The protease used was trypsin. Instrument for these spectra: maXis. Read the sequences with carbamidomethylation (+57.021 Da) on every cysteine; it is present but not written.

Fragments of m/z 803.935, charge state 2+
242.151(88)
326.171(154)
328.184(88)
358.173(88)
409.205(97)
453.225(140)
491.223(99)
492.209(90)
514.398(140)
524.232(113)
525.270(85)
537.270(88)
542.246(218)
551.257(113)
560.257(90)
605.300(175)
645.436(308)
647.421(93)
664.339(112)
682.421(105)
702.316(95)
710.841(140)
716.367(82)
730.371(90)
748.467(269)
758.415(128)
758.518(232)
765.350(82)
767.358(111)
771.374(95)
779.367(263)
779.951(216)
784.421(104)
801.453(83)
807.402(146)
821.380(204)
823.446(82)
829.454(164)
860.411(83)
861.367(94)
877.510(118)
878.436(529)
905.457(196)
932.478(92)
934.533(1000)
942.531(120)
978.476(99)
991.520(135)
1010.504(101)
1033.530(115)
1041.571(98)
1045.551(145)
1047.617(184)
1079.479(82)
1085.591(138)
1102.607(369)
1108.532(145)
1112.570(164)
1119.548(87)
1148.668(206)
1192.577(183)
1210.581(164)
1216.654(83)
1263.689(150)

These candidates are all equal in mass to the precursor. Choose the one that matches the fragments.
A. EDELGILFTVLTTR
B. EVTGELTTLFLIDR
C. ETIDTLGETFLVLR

C

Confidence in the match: 99%
Annotated peaks:
ion	m/z
y_5	647.421
y_6 +T	748.467
y_7 +E	877.510
y_8 +G	934.533
y_9 +L	1047.617
y_10 +T	1148.668
y_11 +D	1263.689
b_5	560.257
b_7 +LG	730.371
b_3-H2O	326.171
b_5-H2O	542.246